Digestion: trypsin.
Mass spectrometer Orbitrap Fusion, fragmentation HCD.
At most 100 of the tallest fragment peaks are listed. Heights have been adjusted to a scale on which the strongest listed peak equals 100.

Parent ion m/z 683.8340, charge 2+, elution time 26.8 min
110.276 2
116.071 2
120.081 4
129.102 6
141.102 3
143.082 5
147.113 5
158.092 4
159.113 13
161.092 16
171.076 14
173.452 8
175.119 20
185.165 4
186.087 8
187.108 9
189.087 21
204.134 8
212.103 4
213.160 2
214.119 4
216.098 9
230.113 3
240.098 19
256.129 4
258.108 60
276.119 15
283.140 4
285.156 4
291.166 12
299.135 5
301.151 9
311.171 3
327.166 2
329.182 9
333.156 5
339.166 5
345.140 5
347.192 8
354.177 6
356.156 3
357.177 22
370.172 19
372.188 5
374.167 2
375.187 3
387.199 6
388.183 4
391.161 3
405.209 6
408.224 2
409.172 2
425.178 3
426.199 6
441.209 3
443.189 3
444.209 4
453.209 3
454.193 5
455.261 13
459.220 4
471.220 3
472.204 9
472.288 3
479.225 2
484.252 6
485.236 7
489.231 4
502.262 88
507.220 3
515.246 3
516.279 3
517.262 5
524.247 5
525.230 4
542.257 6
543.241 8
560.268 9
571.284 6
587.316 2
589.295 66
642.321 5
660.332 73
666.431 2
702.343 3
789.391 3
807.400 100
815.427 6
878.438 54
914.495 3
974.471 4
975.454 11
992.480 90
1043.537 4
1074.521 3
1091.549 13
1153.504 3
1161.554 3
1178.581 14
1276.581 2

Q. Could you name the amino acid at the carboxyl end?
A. K (lysine).

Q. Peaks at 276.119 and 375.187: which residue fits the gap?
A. Subtraction gives 99.068, which matches the residue mass of valine (V) (99.068).

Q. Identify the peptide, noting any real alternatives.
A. TSSVNAFASPNSGK (confidence 0.99)

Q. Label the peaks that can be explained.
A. 147.113: y1 | 204.134: y2 | 291.166: y3 | 405.209: y4 | 502.262: y5 | 589.295: y6 | 660.332: y7 | 807.400: y8 | 878.438: y9 | 992.480: y10 | 1091.549: y11 | 1178.581: y12 | 189.087: b2 | 276.119: b3 | 375.187: b4 | 489.231: b5 | 560.268: b6 | 129.102: y1-H2O | 187.108: y2-NH3 | 387.199: y4-H2O | 388.183: y4-NH3 | 484.252: y5-H2O | 485.236: y5-NH3 | 571.284: y6-H2O | 642.321: y7-H2O | 789.391: y8-H2O | 974.471: y10-H2O | 975.454: y10-NH3 | 1074.521: y11-NH3 | 1161.554: y12-NH3 | 171.076: b2-H2O | 258.108: b3-H2O | 357.177: b4-H2O | 471.220: b5-H2O | 472.204: b5-NH3 | 542.257: b6-H2O | 543.241: b6-NH3 | 161.092: a2 | 347.192: a4 | 158.092: internal NA-CO | 186.087: internal NA | 212.103: internal PN | 214.119: internal VN | 256.129: internal ASP | 283.140: internal SVN-H2O | 285.156: internal VNA | 299.135: internal SPN | 301.151: internal SVN | 333.156: internal NAF | 356.156: internal PNSG | 370.172: internal ASPN | 372.188: internal SVNA | 120.081: imm. F

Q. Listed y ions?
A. y1, y2, y3, y4, y5, y6, y7, y8, y9, y10, y11 and y12.

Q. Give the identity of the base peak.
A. The ion y8 accounts for m/z 807.400: the last 8 residues (FASPNSGK), charge 1+.